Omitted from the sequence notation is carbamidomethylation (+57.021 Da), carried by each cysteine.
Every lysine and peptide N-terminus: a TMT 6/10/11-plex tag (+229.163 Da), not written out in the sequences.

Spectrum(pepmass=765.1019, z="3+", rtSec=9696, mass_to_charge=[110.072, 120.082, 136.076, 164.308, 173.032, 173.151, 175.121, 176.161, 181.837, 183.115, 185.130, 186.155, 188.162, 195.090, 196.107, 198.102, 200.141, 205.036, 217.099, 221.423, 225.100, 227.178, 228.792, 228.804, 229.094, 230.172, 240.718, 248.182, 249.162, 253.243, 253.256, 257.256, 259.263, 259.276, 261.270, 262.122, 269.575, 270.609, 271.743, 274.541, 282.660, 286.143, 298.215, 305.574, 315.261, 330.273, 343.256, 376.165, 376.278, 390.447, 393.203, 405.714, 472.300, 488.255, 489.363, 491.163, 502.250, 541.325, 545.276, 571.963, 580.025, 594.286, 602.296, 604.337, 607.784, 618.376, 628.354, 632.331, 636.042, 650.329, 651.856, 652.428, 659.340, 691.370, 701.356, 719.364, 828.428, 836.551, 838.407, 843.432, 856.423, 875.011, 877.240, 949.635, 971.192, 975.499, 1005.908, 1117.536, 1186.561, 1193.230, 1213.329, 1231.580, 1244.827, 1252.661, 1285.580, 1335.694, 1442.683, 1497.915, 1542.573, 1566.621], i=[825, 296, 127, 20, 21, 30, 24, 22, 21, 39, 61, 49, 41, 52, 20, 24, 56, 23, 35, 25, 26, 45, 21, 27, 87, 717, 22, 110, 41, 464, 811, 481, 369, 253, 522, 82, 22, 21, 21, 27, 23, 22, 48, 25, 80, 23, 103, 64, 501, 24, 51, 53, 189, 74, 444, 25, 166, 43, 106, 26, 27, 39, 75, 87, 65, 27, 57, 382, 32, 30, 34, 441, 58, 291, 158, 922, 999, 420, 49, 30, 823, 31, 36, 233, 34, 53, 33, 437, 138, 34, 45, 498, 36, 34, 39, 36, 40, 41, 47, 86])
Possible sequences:
1. LECSHFNNIIALYLK (very strong)
PTMs: only the fixed ones; Elemental formula: C100[13C]8H171N23[15N]2O27S; Precursor mass error: +5.8 ppm; Share of listed intensity explained: 64%; Cleavages seen: 13 of 14; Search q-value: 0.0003; Observed mass: 2292.284 Da; Order not shown by the fragments: A11-L12
Annotated peaks:
376.278 → y1
489.363 → y2
652.428 → y3
836.551 → y5
949.635 → y6
343.256 → b1
472.300 → b2
632.331 → b3
719.364 → b4
856.423 → b5
502.250 → b6(2+)
1117.536 → b7
1231.580 → b8
701.356 → b4-18
838.407 → b5-18
607.784 → b8-17(2+)
315.261 → a1
604.337 → a3
691.370 → a4
828.428 → a5
185.130 → internal IA
225.100 → internal SH
227.178 → internal II
229.094 → internal NN
262.122 → internal FN
298.215 → internal IIA
376.165 → internal FNN
110.072 → imm(H)
120.082 → imm(F)
136.076 → imm(Y)
230.172 → whole tag

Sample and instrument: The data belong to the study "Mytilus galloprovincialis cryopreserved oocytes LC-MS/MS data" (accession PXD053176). Sample source (organism): Mytilus galloprovincialis. The sample: material: oocytes; multiplexed conditions: seawater control, DMSO 1.5 M, ethylene glycol 1.5 M, each cryoprotectant with flash freezing or monitored slow freezing; fraction: 8. Proteins were cut into peptides with trypsin. Recorded on LTQ Orbitrap Elite.